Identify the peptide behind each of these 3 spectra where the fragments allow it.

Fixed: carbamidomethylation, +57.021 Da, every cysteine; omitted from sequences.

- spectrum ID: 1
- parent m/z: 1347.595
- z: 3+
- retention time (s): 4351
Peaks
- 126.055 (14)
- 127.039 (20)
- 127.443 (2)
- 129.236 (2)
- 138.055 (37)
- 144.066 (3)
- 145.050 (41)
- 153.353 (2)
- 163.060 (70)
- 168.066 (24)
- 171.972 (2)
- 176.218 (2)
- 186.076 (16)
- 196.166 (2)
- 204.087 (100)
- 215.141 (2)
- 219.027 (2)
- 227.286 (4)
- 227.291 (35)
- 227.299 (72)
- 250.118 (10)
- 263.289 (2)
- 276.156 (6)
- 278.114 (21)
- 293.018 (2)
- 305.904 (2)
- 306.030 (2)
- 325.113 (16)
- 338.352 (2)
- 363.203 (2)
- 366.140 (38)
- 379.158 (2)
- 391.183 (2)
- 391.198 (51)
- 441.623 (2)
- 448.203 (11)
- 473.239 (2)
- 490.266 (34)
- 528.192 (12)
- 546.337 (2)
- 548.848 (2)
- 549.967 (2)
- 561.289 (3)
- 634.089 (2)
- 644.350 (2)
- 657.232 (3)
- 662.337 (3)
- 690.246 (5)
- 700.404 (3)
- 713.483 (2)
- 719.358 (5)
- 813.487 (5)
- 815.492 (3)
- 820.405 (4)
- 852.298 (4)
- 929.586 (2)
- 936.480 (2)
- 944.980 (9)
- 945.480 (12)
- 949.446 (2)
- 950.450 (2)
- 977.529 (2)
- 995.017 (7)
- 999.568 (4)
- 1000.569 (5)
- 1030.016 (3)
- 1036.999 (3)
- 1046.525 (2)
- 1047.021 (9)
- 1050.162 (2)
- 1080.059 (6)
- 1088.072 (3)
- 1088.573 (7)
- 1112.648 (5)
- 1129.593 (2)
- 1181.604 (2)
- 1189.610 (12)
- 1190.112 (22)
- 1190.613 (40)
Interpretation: NYIVPILWLN[Glycan:HexNAc2Hex9]ETGTIGDEK as its M+1 isotope (fairly confident)
Share of listed intensity explained: 56%
Peak assignments: HexNAc fragment (138.055); HexNAc fragment (144.066); HexNAc-2H2O (168.066); HexNAc-H2O (186.076); HexNAc (204.087); internal TI (215.141); a2 (250.118); y2 (276.156); b2 (278.114); a3 (363.203); HexHexNAc (366.140); y3 (391.183); b3 (391.198); y4 (448.203); b4-17 (473.239); b4 (490.266); Hex2HexNAc (528.192); y5 (561.289); y6 (662.337); b6 (700.404); y7 (719.358); b7 (813.487); y8 (820.405); y9 (949.446); y9 isotope (950.450); b8 (999.568); b8 isotope (1000.569); Y0(2+) (1088.072); Y0(2+) isotope (1088.573); b9 (1112.648); Y1(2+) (1189.610); Y1(2+) isotope (1190.112); Y1(2+) 2nd isotope (1190.613)

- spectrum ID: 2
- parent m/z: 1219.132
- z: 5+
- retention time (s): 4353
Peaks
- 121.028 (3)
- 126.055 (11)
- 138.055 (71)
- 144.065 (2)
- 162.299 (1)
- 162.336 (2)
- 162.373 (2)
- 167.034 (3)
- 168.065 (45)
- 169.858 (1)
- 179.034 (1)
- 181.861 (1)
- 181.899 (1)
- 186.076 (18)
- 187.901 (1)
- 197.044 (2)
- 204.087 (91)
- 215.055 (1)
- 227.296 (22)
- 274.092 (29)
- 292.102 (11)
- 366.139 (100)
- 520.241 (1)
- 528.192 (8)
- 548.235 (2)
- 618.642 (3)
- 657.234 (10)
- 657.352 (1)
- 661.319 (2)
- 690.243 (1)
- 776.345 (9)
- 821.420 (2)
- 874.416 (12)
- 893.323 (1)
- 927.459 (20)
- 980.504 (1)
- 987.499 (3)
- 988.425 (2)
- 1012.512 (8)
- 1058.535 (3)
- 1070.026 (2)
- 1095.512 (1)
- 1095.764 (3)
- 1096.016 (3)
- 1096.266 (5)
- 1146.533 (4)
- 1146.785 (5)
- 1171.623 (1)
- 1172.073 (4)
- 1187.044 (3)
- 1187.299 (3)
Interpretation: no peptide assigned

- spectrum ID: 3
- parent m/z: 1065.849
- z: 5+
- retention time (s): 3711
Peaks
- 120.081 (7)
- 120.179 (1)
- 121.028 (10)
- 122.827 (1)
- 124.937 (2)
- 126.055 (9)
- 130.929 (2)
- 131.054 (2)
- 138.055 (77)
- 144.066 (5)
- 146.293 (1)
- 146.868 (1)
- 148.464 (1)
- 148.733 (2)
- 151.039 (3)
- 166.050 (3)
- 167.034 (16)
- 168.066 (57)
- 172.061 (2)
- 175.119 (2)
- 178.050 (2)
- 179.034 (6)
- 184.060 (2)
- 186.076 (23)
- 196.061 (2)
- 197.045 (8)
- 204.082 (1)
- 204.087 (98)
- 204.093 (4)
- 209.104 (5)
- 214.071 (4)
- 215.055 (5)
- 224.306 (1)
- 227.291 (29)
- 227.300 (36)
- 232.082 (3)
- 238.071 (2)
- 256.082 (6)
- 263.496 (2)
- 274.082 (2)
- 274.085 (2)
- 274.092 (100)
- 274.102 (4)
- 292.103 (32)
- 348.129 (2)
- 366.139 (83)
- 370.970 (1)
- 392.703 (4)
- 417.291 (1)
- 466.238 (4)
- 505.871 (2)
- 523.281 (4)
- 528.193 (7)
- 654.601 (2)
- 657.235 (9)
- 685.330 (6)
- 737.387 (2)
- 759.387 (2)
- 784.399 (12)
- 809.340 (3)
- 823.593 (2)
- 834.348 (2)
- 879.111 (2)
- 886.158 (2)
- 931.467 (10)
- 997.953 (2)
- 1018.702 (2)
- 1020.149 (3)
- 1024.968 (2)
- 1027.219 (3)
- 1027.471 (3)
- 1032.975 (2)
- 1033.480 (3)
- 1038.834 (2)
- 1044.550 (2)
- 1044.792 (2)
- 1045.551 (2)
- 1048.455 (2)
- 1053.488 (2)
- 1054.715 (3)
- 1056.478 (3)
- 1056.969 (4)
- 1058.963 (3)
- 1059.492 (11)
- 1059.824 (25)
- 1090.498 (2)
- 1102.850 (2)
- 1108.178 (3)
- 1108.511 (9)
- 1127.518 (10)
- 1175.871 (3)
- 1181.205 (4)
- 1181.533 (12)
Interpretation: HAELSFVFLTDGVTGN[Glycan:HexNAc4Hex5Fuc1NeuAc2]DSLHESAHSM[Oxidation]R as its M+1 isotope (fairly confident)
Share of listed intensity explained: 71%
Peak assignments: imm(F) (120.081); HexNAc fragment (138.055); HexNAc fragment (144.066); HexNAc-2H2O (168.066); y1 (175.119); HexNAc-H2O (186.076); HexNAc (204.087); b2 (209.104); NeuAc-H2O (274.092); internal TDG (274.102); NeuAc (292.103); HexHexNAc (366.139); b7(2+) (392.703); b8(2+) (466.238); Hex2HexNAc (528.193); HexHexNAcNeuAc (657.235); b6 (685.330); b14(2+) (759.387); b7 (784.399); Y3(4+) (886.158); b8 (931.467); b9 (1044.550); b9 isotope (1045.551); Y1(3+) (1059.492); Y1(3+) isotope (1059.824); Y1+Fuc(3+) (1108.178); Y1+Fuc(3+) isotope (1108.511); Y2+Fuc(3+) (1175.871); Y3(3+) (1181.205); Y3(3+) isotope (1181.533)

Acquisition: The sample was taken from Homo sapiens. The protein sample was treated with trypsin for digestion. For these measurements the instrument was Orbitrap Exploris 480 and fragmentation was done by HCD.